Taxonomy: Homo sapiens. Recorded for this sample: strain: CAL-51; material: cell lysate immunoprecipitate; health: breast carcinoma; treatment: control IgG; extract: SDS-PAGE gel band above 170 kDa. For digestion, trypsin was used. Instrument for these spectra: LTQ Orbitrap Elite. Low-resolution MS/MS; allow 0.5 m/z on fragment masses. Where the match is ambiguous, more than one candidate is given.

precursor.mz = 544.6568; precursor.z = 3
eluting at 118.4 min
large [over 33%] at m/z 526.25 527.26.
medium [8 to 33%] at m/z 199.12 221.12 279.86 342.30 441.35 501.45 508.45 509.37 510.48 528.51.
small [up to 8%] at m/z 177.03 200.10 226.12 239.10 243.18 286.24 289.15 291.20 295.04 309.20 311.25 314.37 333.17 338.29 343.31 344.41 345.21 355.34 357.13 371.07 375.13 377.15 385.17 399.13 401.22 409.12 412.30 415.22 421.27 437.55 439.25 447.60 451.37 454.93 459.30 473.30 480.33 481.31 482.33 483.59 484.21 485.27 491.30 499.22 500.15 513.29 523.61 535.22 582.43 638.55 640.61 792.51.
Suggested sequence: GLKAEAVKGPVPAAPAR
Confidence: 0.90
PTMs: none; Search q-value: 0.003; Protein match: Periaxin (PRX, Q9BXM0); Protein positions: 169-185; Observed mass: 1630.949 Da; Stretches of unproven order: G1-E5, A6-V11, P12-R17
Marked peaks:
- 342.30: a4
- 499.22: b5
- 526.25: b11^2
- 582.43: y6